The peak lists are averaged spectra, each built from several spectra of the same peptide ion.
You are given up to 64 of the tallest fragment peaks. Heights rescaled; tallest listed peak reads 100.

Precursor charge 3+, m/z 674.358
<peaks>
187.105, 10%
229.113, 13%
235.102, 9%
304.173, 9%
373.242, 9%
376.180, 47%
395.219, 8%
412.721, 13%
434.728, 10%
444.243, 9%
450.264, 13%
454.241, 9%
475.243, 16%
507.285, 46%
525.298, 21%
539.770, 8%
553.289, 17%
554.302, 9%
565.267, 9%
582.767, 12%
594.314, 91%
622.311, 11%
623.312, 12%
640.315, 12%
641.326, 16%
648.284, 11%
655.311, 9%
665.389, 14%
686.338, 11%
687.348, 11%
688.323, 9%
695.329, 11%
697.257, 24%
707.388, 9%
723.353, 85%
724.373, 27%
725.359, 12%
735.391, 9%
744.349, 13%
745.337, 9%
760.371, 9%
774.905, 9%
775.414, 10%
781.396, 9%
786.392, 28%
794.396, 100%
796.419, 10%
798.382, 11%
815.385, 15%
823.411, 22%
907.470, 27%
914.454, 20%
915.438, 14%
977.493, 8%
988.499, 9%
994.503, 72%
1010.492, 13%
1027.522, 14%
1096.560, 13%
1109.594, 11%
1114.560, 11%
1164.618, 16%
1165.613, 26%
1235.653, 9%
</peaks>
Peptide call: IDFVPDVAGLSLAESGGFVK, 0.99
Modifications: none
Formula: C93H145N21O29
Theoretical neutral mass: 2020.0517 Da
Explained intensity: 60%
Order not shown by the fragments: I1-D2, G17-K20
Explained peaks:
794.396: y8
594.314: y6
723.353: y7
994.503: y10
376.180: b3
507.285: y5
786.392: b7
907.470: y9
823.411: y17(2+)
914.454: b9
553.289: internal-PDVAGL
475.243: b4
1164.618: y12
1027.522: b10
450.264: y4
1096.560: b11-18
229.113: b2
725.359: y15(2+)
687.348: b6
1114.560: b11
554.302: y11(2+)
454.241: y9(2+)
1235.653: y13
977.493: y10-17

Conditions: Sample origin: Zea mays. Fragmented by CID.